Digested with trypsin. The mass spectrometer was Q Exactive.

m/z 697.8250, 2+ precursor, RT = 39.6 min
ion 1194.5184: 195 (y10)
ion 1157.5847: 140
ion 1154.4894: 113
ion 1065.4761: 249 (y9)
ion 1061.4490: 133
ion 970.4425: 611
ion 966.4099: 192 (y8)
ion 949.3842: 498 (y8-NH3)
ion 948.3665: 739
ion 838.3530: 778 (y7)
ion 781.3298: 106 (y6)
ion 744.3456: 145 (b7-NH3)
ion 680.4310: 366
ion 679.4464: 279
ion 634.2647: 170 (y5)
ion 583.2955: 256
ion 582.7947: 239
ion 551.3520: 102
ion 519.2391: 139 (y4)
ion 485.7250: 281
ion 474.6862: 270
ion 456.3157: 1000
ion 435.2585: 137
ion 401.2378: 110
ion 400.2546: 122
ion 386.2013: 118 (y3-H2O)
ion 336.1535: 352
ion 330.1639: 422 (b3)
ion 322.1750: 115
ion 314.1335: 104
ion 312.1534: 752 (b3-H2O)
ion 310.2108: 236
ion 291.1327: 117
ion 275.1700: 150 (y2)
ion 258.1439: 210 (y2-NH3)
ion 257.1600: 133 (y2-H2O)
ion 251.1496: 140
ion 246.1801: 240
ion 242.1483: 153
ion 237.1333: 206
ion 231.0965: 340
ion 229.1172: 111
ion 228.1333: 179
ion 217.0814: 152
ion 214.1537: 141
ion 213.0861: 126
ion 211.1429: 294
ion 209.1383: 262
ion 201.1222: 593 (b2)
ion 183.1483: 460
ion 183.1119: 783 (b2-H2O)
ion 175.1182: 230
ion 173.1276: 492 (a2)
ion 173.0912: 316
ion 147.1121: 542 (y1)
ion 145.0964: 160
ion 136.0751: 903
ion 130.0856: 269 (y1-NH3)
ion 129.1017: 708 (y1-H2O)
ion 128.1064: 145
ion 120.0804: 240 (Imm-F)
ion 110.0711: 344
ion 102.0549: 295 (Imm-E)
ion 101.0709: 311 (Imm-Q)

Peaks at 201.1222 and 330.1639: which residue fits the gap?
The distance between the peaks is 129.0417, which fits the residue mass of glutamate (E), 129.0426.

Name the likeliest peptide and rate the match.
VTEVQGFDDEQK
Estimated confidence: high, 99%

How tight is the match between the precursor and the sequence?
Calculated m/z: 697.8253; error: -0.5 ppm.

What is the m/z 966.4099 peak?
It is y8 at m/z 966.4099: the last 8 residues (QGFDDEQK), charge 1+.

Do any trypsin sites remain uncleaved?
Zero.

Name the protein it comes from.
B30.2/SPRY domain-containing protein (LOC115586093, A0A671V0C5), residues 407 to 418; it is shared, with other genes numbering 6.